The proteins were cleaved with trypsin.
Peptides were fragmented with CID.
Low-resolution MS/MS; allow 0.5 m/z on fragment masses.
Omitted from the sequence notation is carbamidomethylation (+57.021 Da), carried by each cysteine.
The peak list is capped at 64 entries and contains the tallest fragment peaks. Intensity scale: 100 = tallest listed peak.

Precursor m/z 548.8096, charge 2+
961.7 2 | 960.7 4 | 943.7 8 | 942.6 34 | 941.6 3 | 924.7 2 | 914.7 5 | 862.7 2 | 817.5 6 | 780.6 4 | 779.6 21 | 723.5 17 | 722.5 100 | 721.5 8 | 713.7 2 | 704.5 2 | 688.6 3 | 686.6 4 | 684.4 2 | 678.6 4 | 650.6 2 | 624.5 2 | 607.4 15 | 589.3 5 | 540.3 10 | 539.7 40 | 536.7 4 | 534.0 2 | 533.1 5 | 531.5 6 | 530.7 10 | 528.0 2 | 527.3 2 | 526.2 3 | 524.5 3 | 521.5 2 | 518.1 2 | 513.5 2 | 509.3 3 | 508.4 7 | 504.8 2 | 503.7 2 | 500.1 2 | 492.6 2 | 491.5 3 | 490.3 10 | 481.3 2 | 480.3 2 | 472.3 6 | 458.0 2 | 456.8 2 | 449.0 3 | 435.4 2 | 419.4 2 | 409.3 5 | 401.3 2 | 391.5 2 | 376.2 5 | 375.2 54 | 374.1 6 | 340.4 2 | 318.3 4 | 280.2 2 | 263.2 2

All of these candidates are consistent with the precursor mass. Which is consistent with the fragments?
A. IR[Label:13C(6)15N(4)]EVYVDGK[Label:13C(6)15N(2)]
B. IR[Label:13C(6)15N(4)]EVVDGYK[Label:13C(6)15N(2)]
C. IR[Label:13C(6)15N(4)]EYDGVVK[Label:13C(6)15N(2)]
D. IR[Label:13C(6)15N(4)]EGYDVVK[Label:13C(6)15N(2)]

Answer: B
Matching the b and y ions to the spectrum gives 8 for A, 14 for B, 7 for C and 6 for D.

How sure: 99%
Fragment matches:
b(2)-NH3 263.2
y(2) 318.3
y(3) 375.2
y(3) iso1 376.2
b(3) 409.3
y(4)-H2O 472.3
y(4) 490.3
y(4) iso1 491.5
b(4) 508.4
precursor-H2O(2+) 539.7
b(5) 607.4
y(6) 688.6
b(6) 722.5
b(6) iso1 723.5
b(7) 779.6
b(7) iso1 780.6
y(7) 817.5
b(8) 942.6
b(8) iso1 943.7